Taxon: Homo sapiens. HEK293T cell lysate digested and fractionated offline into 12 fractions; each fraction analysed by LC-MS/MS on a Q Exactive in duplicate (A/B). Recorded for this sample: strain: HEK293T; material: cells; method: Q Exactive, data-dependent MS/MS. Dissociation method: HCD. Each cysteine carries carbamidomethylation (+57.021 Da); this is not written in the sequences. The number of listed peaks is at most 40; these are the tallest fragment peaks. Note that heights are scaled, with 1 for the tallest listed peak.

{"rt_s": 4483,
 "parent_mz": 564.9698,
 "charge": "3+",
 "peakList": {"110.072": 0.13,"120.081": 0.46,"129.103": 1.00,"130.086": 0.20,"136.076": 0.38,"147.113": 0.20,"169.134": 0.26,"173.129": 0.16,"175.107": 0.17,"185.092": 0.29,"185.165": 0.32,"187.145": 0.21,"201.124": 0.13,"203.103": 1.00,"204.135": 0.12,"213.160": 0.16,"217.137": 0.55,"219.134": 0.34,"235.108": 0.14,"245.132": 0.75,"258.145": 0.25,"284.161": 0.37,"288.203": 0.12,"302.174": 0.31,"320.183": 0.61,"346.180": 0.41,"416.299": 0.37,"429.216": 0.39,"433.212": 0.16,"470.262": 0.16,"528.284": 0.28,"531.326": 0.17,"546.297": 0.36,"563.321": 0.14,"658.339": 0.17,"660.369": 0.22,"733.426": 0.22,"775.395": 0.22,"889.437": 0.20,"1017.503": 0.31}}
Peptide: KLYASLGANDEDIRK (confident, 99%)
Elemental formula: C73H121N21O25
Precursor mass error: +2.0 ppm
Explained intensity: 34%
Bond coverage: 9 of 14
Source protein: Armadillo repeat-containing protein 8 (ARMC8, Q8IUR7)
Protein positions: 363-377
Protein's organism: Homo sapiens
Residues the ladder does not order: K1-S5, I13-R14
Identified fragments: {"147.113": "y(1) +K", "416.299": "y(3) +IR", "531.326": "y(4) +D", "660.369": "y(5) +E", "775.395": "y(6) +D", "889.437": "y(7) +N", "1017.503": "y(9) +GA", "563.321": "b(5)", "733.426": "b(7) +LG", "129.103": "y(1)-H2O", "130.086": "y(1)-NH3", "546.297": "b(5)-NH3", "258.145": "internal SLG", "136.076": "Imm-Y"}